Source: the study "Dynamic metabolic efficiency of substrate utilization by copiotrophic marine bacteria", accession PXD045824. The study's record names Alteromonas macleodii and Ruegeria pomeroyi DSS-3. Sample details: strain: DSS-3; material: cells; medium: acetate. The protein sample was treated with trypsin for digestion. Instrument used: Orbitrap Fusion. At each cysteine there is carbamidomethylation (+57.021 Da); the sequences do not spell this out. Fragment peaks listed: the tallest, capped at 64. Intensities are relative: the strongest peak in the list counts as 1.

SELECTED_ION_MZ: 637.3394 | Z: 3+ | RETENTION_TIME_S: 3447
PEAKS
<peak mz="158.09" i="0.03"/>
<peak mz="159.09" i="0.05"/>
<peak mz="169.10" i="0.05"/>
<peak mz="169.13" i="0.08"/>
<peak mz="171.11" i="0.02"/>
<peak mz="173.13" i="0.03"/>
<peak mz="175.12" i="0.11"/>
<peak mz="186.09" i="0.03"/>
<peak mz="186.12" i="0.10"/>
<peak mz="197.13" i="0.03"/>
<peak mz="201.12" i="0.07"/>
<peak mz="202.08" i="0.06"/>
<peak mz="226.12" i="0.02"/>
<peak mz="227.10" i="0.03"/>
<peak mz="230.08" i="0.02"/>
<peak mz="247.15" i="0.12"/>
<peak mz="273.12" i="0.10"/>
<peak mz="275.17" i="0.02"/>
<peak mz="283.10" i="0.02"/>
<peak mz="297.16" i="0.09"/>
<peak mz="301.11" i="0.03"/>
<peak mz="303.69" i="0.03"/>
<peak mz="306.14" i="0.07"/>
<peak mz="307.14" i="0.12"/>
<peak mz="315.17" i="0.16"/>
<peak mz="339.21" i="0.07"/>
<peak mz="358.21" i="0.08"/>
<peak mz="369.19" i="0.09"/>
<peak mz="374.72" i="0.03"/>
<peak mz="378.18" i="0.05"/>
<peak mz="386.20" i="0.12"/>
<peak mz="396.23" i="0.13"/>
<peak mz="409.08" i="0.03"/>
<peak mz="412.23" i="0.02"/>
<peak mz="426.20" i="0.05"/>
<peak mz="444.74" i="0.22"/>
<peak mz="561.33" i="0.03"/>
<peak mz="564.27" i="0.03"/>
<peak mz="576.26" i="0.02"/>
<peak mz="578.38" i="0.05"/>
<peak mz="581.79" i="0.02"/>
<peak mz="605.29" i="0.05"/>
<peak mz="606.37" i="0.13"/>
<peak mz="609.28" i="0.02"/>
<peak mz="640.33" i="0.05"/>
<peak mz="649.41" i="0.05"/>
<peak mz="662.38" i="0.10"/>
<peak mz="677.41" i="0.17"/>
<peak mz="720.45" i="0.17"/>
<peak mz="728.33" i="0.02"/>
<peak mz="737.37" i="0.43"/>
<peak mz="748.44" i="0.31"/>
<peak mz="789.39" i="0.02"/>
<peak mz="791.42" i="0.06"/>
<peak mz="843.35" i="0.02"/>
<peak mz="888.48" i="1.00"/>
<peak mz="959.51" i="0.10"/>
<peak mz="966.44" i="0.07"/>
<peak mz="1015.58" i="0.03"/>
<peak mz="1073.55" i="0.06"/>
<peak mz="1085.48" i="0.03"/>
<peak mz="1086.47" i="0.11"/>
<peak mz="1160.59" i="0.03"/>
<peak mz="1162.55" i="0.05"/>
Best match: RAPAPIAAPVNDPPMHGAK
P(correct): 0.99
Theoretical neutral mass: 1908.9992 Da | Error: -1.5 ppm | Bonds covered: 10 of 18 | Protein: DUF4177 domain-containing protein (SPO2848, Q5LPK0) | Residues: 137-155 | Precursor neutral mass: 1908.996 Da | Residues whose order the peaks leave open: R1-A4, P9-V10, N11-D12, P14-M15, G17-K19
Fragment assignments:
- y3, 275.17
- y4, 412.23
- y6, 640.33
- y7, 737.37
- y7++, 369.19
- y9, 966.44
- y11, 1162.55
- y11++, 581.79
- b4, 396.23
- b5++, 247.15
- b6, 606.37
- b6++, 303.69
- b7, 677.41
- b7++, 339.21
- b8, 748.44
- b8++, 374.72
- y2-NH3, 201.12
- a6, 578.38
- a7, 649.41
- a8, 720.45
- internal-PVND, 426.20
Probably co-isolated: LSNAPETTALTR (2+, m/z 637.34): y1 175.12, b3 315.17, b4 386.20, y5 561.33, y6 662.38, y7 791.42, y8 888.48, y9 959.51, y10 1073.55, y11 1160.59